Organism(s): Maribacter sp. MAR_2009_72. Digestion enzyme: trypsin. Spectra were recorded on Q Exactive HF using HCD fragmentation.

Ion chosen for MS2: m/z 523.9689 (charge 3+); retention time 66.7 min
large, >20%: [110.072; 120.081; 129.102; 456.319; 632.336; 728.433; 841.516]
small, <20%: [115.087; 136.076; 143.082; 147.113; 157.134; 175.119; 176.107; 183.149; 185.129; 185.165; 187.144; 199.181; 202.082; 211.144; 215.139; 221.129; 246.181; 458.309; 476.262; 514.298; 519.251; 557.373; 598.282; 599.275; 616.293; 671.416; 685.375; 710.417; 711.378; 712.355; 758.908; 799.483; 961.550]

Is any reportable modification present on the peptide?
No.

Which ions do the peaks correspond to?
[(147.113, "y1 +K"), (246.181, "y2 +V"), (456.319, "y4 +PL"), (557.373, "y5 +T"), (671.416, "y6 +N"), (728.433, "y7 +G"), (841.516, "y8 +I"), (202.082, "b2 +SN"), (616.293, "b6"), (129.102, "y1-H2O"), (710.417, "y7-H2O"), (598.282, "b6-H2O"), (599.275, "b6-NH3"), (711.378, "b7-H2O"), (712.355, "b7-NH3"), (157.134, "AL-CO internal"), (183.149, "PL-CO internal"), (185.129, "AL internal"), (187.144, "TI-CO internal"), (211.144, "PL internal"), (215.139, "TI internal")]

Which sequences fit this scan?
SNTIEALIGNTPLVK [99%]

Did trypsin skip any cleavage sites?
Missed cleavages: none.